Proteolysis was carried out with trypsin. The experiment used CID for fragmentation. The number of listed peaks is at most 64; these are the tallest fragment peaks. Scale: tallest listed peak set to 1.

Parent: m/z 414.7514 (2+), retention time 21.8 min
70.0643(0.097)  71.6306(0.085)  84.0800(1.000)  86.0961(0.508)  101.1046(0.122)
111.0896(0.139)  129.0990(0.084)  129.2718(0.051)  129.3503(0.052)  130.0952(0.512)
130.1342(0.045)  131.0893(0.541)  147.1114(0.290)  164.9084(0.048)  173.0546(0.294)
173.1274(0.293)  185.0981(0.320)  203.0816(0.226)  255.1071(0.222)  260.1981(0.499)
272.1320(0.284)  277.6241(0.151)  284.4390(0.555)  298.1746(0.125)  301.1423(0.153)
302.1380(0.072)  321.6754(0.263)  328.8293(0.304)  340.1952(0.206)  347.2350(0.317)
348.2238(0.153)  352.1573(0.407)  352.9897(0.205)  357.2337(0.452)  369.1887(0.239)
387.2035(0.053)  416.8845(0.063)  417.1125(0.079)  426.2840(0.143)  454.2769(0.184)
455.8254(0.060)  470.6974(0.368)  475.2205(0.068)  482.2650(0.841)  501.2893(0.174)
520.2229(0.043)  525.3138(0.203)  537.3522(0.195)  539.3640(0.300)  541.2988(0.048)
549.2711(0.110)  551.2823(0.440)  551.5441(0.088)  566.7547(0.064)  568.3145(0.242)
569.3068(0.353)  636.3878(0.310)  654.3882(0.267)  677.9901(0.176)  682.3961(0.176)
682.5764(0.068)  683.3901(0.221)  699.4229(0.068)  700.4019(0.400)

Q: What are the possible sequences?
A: DRPISLK
Certainty: 0.98
Competing matches: nothing close

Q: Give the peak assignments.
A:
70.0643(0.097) [immonium P]  71.6306(0.085) [n/a]  84.0800(1.000) [immonium K-NH3]  86.0961(0.508) [immonium L/I]  101.1046(0.122) [n/a]
111.0896(0.139) [n/a]  129.0990(0.084) [n/a]  129.2718(0.051) [n/a]  129.3503(0.052) [n/a]  130.0952(0.512) [n/a]
130.1342(0.045) [n/a]  131.0893(0.541) [n/a]  147.1114(0.290) [y1]  164.9084(0.048) [n/a]  173.0546(0.294) [n/a]
173.1274(0.293) [n/a]  185.0981(0.320) [n/a]  203.0816(0.226) [n/a]  255.1071(0.222) [b2-NH3]  260.1981(0.499) [y2]
272.1320(0.284) [b2]  277.6241(0.151) [n/a]  284.4390(0.555) [n/a]  298.1746(0.125) [int PIS]  301.1423(0.153) [n/a]
302.1380(0.072) [n/a]  321.6754(0.263) [n/a]  328.8293(0.304) [n/a]  340.1952(0.206) [n/a]  347.2350(0.317) [y3]
348.2238(0.153) [n/a]  352.1573(0.407) [b3-NH3]  352.9897(0.205) [n/a]  357.2337(0.452) [y6++]  369.1887(0.239) [b3]
387.2035(0.053) [n/a]  416.8845(0.063) [n/a]  417.1125(0.079) [n/a]  426.2840(0.143) [n/a]  454.2769(0.184) [a4]
455.8254(0.060) [n/a]  470.6974(0.368) [n/a]  475.2205(0.068) [n/a]  482.2650(0.841) [b4]  501.2893(0.174) [n/a]
520.2229(0.043) [n/a]  525.3138(0.203) [n/a]  537.3522(0.195) [n/a]  539.3640(0.300) [y5-H2O]  541.2988(0.048) [n/a]
549.2711(0.110) [n/a]  551.2823(0.440) [n/a]  551.5441(0.088) [n/a]  566.7547(0.064) [n/a]  568.3145(0.242) [n/a]
569.3068(0.353) [b5]  636.3878(0.310) [n/a]  654.3882(0.267) [n/a]  677.9901(0.176) [n/a]  682.3961(0.176) [b6]
682.5764(0.068) [n/a]  683.3901(0.221) [n/a]  699.4229(0.068) [n/a]  700.4019(0.400) [n/a]

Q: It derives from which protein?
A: Large ribosomal subunit protein uL22 (rpl22P, I3R7Q4), residues 21 to 27.

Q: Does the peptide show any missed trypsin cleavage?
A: Zero.